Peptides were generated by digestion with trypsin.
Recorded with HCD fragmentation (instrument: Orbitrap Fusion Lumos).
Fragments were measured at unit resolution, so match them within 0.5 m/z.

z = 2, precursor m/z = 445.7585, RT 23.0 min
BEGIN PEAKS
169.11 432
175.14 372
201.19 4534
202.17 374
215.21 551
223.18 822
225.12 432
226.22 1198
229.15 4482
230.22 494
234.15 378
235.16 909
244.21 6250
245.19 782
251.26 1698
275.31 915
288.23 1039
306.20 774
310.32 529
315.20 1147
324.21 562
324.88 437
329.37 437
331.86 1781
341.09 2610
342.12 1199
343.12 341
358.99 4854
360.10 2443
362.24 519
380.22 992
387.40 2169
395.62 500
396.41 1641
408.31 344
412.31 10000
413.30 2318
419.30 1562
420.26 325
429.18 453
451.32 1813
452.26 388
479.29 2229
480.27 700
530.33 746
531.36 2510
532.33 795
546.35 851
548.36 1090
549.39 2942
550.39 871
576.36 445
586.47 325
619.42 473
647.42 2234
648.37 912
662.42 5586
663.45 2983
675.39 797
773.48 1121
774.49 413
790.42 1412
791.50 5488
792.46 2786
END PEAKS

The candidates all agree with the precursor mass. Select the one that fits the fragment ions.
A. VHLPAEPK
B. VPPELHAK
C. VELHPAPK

Answer: C, VELHPAPK. Totals of matched b and y ions: 5 for A, 3 for B and 16 for C.

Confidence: 99%
Ions assigned: 412.31 = y4 | 244.21 = y2 | 662.42 = y6 | 791.50 = y7 | 201.19 = a2 | 229.15 = b2 | 663.45 = y6 iso1 | 549.39 = y5 | 792.46 = y7 iso1 | 413.30 = y4 iso1 | 647.42 = b6 | 479.29 = b4 | 451.32 = a4 | 331.86 = y6^2 | 396.41 = y7^2 | 226.22 = y2-18 | 315.20 = y3 | 773.48 = y7-18 | 548.36 = a5 | 275.31 = y5^2 | 648.37 = b6 iso1 | 550.39 = y5 iso1 | 480.27 = b4 iso1 | 324.21 = b3-18 | 619.42 = a6 | 576.36 = b5